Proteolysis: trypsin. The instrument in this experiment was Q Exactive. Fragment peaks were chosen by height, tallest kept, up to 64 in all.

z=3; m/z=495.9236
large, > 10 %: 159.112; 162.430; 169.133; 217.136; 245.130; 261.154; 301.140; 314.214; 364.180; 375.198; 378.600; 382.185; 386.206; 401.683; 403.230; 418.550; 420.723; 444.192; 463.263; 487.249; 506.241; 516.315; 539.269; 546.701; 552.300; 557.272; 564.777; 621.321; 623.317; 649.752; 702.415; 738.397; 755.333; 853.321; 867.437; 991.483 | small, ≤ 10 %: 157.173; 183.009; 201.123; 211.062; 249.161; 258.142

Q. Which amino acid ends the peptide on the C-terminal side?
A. Lysine, i.e. K.

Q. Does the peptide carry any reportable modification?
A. Negative.

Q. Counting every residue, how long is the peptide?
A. 13 residues long.

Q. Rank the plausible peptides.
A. LMIHGLSDIMNNK (prob. 99%)

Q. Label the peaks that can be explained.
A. 506.241 [y4] | 867.437 [b8] | 564.777 [y10(2+)] | 991.483 [y9] | 375.198 [y3] | 621.321 [y11(2+)] | 552.300 [b5] | 261.154 [y2] | 487.249 [y9-18(2+)] | 217.136 [a2] | 245.130 [b2] | 258.142 [internal-GLS]

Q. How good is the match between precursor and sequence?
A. The mass error is +0.7 ppm, as the calculated m/z is 495.9233.

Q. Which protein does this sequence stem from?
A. Ryanodine receptor 2 isoform X1 (ryr2a, A0A6P6L0I5, Carassius auratus), residues 2137 to 2149 (not unique: other genes encoding it, 1).

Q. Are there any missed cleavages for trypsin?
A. No site was missed.